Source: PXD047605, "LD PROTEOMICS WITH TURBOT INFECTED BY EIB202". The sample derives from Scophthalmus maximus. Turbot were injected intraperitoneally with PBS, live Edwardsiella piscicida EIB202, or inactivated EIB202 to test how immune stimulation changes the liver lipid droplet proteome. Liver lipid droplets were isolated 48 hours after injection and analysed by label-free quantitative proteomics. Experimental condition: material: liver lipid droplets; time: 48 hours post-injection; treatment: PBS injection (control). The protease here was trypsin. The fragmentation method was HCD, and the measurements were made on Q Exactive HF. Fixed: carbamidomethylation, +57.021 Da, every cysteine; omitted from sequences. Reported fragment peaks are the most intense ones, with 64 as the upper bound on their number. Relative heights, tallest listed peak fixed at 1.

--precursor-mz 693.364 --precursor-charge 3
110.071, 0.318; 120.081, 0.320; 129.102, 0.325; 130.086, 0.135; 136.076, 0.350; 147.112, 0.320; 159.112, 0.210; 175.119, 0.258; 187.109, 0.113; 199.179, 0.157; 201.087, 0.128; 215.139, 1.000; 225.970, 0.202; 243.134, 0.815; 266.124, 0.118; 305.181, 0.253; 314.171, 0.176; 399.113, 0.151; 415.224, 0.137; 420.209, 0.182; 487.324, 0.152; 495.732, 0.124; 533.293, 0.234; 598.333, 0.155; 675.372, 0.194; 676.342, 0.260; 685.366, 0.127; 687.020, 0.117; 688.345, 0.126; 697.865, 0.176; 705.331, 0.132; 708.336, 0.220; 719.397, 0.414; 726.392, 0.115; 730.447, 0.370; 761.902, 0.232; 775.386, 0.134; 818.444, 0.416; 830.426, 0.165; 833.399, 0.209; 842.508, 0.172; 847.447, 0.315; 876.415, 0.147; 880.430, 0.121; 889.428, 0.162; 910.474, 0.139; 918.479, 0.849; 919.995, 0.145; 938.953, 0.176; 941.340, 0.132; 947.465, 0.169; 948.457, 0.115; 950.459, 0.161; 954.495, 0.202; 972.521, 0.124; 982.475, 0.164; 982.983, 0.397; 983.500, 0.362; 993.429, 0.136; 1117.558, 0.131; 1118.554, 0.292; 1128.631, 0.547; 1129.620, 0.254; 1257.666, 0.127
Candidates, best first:
1. LEAELGAHEPAIQSVLDTGK	0.99
Modifications: none
Theoretical neutral mass: 2077.0691 Da
Residues the ladder does not order: G6-A7, P10-A11, S14-V15, T18-G19
Annotation:
imm. H 110.071
y1-18 129.102
y1-17 130.086
y1 147.112
y2-17 187.109
int(EA) 201.087
a2 215.139
b2 243.134
int(GAH) 266.124
y3 305.181
b3 314.171
y8-18^2+ 415.224
y4 420.209
y5 533.293
y13^2+ 697.865
y7 719.397
y15^2+ 761.902
y16^2+ 818.444
y8-17 830.426
y8 847.447
y18^2+ 918.479
b9 950.459
y19^2+ 982.983
b11 1118.554
y11 1128.631
y12 1257.666